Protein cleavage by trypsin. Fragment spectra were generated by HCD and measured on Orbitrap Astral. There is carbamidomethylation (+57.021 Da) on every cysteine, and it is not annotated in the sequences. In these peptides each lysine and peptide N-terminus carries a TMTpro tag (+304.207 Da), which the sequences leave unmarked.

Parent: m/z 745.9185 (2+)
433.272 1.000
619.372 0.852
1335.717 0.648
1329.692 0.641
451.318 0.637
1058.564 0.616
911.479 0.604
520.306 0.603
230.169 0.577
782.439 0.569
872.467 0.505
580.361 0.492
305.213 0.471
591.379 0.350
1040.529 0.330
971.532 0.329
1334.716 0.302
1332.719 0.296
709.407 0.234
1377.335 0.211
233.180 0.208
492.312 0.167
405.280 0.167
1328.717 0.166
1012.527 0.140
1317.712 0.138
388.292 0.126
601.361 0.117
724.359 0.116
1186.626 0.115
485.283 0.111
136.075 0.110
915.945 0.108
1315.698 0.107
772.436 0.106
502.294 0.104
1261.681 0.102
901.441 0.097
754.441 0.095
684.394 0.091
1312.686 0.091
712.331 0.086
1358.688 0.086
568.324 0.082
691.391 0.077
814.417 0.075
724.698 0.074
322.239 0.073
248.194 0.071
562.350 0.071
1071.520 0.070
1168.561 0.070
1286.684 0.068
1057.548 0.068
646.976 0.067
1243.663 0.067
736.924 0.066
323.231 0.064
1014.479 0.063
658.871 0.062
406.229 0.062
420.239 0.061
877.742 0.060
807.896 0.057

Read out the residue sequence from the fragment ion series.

Converting the precursor at m/z 745.9185 (2+) to neutral mass gives 1489.822 Da.

y-ion series, C-terminus onward, starting at 19.018 (water plus a proton):
y1 451.318: +432.300 = K(+304.21)
y2 580.361: +129.043 = E
y3 709.407: +129.046 = E
y4 872.467: +163.060 = Y
y5 971.532: +99.065 = V
y6 1058.564: +87.032 = S
Delta (MH+ - last y): 432.27 = Q with the terminal +304.21

The b series goes from the N-terminus, and its starting value is a proton (1.007):
b1 433.272: +432.265 = Q with the terminal +304.21
b2 520.306: +87.034 = S
b3 619.372: +99.066 = V
b4 782.439: +163.067 = Y
b5 911.479: +129.040 = E
b6 1040.529: +129.050 = E
Beyond the last b ion, up to the whole peptide (MH+, less water): 432.29 = K(+304.21)

Result: QSVYEEK, 1489.827 Da (calculated).

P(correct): 0.99
Interpreted peaks:
  136.075 imm. Y
  305.213 whole tag
  405.280 a1
  433.272 b1
  451.318 y1
  492.312 a2
  502.294 b2-H2O
  520.306 b2
  562.350 y2-H2O
  580.361 y2
  591.379 a3
  601.361 b3-H2O
  619.372 b3
  691.391 y3-H2O
  709.407 y3
  736.924 precursor-H2O++
  754.441 a4
  782.439 b4
  872.467 y4
  911.479 b5
  971.532 y5
  1012.527 a6
  1040.529 b6
  1058.564 y6